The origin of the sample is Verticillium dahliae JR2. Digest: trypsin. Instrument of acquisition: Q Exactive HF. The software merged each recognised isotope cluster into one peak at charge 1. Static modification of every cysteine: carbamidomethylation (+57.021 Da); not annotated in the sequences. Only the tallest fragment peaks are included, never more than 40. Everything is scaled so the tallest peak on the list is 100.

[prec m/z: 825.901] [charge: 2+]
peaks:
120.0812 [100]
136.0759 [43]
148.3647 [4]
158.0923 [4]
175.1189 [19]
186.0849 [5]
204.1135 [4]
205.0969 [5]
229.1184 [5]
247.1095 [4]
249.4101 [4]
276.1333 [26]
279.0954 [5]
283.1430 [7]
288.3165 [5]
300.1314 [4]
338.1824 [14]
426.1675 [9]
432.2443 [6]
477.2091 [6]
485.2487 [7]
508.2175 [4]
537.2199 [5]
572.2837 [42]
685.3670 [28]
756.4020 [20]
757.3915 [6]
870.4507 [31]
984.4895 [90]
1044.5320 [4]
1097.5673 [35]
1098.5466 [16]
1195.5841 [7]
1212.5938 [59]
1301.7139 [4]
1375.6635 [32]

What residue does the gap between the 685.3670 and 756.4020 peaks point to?
The gap comes to 71.0350. The residue that fits is alanine (A), residue mass 71.0371.

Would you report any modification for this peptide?
Nope.

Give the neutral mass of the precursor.
It comes to 1649.787 Da, via (m/z − 1.00728) × 2.

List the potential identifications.
AGFYDLNNALSFYR, 99%

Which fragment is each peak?
120.0812 (Imm-F); 136.0759 (Imm-Y); 158.0923 (y1-NH3); 175.1189 (y1); 205.0969 (int GF); 229.1184 (int DL); 276.1333 (b3); 279.0954 (int YD); 300.1314 (int NNA); 338.1824 (y2); 426.1675 (int FYD); 485.2487 (y3); 572.2837 (y4); 685.3670 (y5); 756.4020 (y6); 870.4507 (y7); 984.4895 (y8); 1097.5673 (y9); 1195.5841 (y10-NH3); 1212.5938 (y10); 1375.6635 (y11)